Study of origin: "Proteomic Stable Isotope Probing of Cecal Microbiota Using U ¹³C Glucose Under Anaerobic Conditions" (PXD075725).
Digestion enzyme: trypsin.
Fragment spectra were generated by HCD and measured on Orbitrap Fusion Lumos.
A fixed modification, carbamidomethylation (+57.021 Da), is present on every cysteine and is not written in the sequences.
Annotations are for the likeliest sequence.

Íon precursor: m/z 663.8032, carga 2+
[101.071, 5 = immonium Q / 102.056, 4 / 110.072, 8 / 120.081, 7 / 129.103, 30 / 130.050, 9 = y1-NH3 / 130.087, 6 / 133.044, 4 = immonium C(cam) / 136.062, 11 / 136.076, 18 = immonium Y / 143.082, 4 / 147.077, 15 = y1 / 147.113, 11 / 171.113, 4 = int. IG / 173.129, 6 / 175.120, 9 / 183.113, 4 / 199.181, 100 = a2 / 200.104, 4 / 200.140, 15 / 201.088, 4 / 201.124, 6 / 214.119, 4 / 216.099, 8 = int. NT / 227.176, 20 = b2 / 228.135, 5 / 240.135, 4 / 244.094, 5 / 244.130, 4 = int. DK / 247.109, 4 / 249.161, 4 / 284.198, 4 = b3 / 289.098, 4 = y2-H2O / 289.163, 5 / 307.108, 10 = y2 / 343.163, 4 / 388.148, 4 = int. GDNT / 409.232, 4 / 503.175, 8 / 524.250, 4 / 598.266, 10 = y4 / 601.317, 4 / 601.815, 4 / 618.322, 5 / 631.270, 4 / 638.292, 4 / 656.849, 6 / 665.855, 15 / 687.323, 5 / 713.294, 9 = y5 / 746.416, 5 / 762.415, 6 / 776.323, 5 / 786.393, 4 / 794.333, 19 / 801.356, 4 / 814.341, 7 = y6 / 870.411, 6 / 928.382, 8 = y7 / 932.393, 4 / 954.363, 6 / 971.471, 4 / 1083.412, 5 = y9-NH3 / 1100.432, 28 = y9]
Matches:
1. IIGDNTDKYCQ - 0.99
Modified residues: only the fixed ones; Formula: C55H87N15O21S; Share of listed intensity explained: 48%; Measured neutral mass: 1325.592 Da; Residues the ladder does not order: K8-Y9